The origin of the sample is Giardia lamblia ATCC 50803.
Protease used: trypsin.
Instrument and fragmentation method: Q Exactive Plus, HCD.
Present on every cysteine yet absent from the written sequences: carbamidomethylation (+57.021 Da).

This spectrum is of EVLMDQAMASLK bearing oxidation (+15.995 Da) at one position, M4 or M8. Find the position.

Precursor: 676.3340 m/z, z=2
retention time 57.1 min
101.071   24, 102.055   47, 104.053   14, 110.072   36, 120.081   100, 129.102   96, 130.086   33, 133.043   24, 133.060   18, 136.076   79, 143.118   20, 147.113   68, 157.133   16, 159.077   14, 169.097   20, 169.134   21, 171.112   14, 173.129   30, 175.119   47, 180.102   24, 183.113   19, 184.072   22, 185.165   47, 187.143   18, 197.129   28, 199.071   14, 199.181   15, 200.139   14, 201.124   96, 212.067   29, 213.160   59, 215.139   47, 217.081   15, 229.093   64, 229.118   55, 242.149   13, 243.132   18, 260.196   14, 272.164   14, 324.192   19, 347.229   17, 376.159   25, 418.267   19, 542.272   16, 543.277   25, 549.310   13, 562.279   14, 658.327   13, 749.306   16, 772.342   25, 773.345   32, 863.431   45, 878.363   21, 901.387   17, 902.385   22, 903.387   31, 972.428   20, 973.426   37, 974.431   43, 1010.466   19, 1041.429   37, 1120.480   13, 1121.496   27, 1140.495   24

The assignment to M4 agrees with y5 at 549.310 and y8 at 863.431, while the assignment to M8 does not. Modification site M4, peptide EVLM[Oxidation]DQAMASLK.

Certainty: 0.99
Peak assignments: immonium Q (101.071), a1 (102.055), immonium M (104.053), y1-H2O (129.102), y1-NH3 (130.086), y1 (147.113), a2 (201.124), b2 (229.118), y2 (260.196), b3-H2O (324.192), y3 (347.229), y4 (418.267), y5 (549.310), y10 2+ (562.279), y8 (863.431), y9 (1010.466)